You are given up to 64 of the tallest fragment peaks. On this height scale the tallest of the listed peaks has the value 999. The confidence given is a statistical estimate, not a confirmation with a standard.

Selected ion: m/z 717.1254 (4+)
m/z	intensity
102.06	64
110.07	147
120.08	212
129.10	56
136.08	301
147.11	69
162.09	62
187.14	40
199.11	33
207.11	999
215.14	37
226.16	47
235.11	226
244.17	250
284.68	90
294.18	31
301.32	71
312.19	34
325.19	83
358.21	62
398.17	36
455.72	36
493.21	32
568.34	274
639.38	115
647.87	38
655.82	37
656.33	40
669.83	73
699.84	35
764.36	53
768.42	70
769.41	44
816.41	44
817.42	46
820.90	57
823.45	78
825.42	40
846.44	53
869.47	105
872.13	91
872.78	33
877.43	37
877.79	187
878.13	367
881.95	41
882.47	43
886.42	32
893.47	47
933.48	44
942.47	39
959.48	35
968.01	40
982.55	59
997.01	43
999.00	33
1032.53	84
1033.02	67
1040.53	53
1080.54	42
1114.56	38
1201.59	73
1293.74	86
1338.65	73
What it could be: {"SFYNELRVAPEEHPTLLTEAPLNPK": "very strong, 99%"}
Modified residues: none
Chemical formula: C130H201N33O40
Mass error: +0.6 ppm
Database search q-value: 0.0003
Cleavage: one end was not made by the enzyme
Order not shown by the fragments: S1-F2, N4-R7, V8-A9, P10-H13, P14-L16, P21-L22
Marked peaks:
immonium E	102.06
immonium H	110.07
immonium F	120.08
y1-H2O	129.10
immonium Y	136.08
y1	147.11
TL-CO internal	187.14
PT internal	199.11
a2	207.11
TL internal	215.14
y2-H2O	226.16
b2	235.11
y2	244.17
y5++	284.68
PTL-H2O internal	294.18
PTL internal	312.19
PLN internal	325.19
y3	358.21
b3	398.17
b7++	455.72
PEEH internal	493.21
y5	568.34
y6	639.38
y7	768.42
y22+++	823.45
y8	869.47
y23+++	877.79
y23+++ isotope	878.13
y16++	893.47
b16++	942.47
y9	982.55
b17++	999.00
b18-H2O++	1040.53
b9	1080.54
y12	1293.74

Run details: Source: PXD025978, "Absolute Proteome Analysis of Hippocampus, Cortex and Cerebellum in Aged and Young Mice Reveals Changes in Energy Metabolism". Organism: Mus musculus. Sample conditions: strain: C57BL/10J; extract: SDS lysate, MED FASP LysC and trypsin digest. The protease used was trypsin. The instrument was Q Exactive HF, and the fragmentation method was HCD.